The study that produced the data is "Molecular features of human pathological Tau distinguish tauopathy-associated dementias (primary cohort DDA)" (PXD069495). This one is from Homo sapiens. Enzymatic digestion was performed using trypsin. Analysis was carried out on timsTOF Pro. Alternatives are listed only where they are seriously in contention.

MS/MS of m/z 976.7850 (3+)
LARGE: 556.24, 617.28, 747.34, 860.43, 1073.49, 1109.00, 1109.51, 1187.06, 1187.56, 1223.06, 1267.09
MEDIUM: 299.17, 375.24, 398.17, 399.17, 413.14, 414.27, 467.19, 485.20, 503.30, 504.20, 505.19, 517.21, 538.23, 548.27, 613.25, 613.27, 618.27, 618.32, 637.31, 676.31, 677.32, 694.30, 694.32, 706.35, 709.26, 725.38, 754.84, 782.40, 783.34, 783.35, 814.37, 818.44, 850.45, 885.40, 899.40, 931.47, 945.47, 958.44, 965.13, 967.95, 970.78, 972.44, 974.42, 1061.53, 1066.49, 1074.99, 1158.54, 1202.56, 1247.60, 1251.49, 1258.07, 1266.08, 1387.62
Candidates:
#1 GPN[Deamidated]GASAGVAAQHSQC[Propionamide]FAAWYGHC[Propionamide]PGLK (good)
Monoisotopic mass: 2927.3232 Da; Explained intensity: 46%; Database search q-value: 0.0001; Source protein: Pyruvate dehydrogenase E1 component subunit beta, mitochondrial (PDHB, P11177); Position in protein: 146-173; Measured neutral mass: 2927.333 Da; Order not shown by the fragments: G1-P2, N3-A5, A11-C16, H23-C24, P25-K28
Assignments: AGVA internal 299.17, b5 398.17, y4 414.27, b6-H2O 467.19, b6 485.20, b7-H2O 538.23, b7 556.24, b8 613.25, y11 2+ 637.31, b9-H2O 694.32, y6 725.38, b16 2+ 754.84, y7 782.40, b10 783.35, b19 2+ 899.40, y8 945.47, precursor-H2O 3+ 970.78, y18 2+ 1073.49, y19 2+ 1109.00, y19 2+ 13C 1109.51, y20 2+ 1158.54, y21 2+ 1187.06, y21 2+ 13C 1187.56, y10 1202.56, y23 2+ 1266.08, y26 2+ 1387.62